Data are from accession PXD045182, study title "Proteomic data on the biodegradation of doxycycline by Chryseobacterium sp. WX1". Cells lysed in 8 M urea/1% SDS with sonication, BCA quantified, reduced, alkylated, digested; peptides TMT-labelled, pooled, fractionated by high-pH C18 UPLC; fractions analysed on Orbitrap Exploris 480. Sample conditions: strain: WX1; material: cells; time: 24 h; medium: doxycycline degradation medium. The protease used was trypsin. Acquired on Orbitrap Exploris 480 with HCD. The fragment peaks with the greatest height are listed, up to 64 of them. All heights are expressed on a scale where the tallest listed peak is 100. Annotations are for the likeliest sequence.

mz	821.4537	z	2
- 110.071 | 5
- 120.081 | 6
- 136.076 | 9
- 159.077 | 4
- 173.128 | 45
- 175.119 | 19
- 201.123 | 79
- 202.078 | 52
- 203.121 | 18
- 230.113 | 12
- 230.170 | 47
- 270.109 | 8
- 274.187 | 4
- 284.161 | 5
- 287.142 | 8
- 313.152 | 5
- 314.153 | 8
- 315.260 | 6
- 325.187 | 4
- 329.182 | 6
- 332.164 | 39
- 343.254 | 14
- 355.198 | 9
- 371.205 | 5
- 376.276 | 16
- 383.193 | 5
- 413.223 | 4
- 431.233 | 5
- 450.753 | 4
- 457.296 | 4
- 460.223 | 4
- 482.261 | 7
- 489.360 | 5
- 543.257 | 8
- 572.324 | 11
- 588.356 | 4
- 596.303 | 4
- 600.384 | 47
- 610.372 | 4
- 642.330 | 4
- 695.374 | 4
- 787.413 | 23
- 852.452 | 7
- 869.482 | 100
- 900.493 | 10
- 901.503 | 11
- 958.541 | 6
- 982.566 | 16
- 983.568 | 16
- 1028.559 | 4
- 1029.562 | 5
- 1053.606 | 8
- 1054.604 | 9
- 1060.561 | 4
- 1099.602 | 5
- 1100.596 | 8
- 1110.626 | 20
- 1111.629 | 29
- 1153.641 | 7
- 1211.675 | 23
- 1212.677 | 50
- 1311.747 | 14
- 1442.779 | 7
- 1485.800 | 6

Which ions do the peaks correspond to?
159.077 internal-TG, 173.128 a2+, 175.119 y1+, 201.123 b2+, 230.113 internal-TGA, 270.109 internal-PGD, 274.187 y2+, 314.153 b3-H2O+, 329.182 internal-VTGA, 332.164 b3+, 371.205 y3-NH3+, 383.193 internal-IPGD, 413.223 b4-H2O+, 431.233 b4+, 482.261 internal-PGDIV, 596.303 internal-PGDIVN, 600.384 y5+, 642.330 b7-H2O+, 869.482 y8+, 982.566 y9+, 983.568 y9+ 13C, 1053.606 y10+, 1054.604 y10+ 13C, 1110.626 y11+, 1211.675 y12+

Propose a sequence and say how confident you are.
TVMVTGAIPGDIVNVR
Est. probability: 99%

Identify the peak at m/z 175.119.
The peak at m/z 175.119 is the ion y1+, which here means the last residue (R), charge 1+.

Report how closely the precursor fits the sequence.
Against the calculated m/z of 821.4533, the error is +0.5 ppm.

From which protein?
23S rRNA (Uracil(1939)-C(5))-methyltransferase RlmD (rlmD, A0A411DI34, Chryseobacterium indologenes), residues 34 to 49.

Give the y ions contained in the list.
y1, y2, y5, y8, y9, y10, y11 and y12.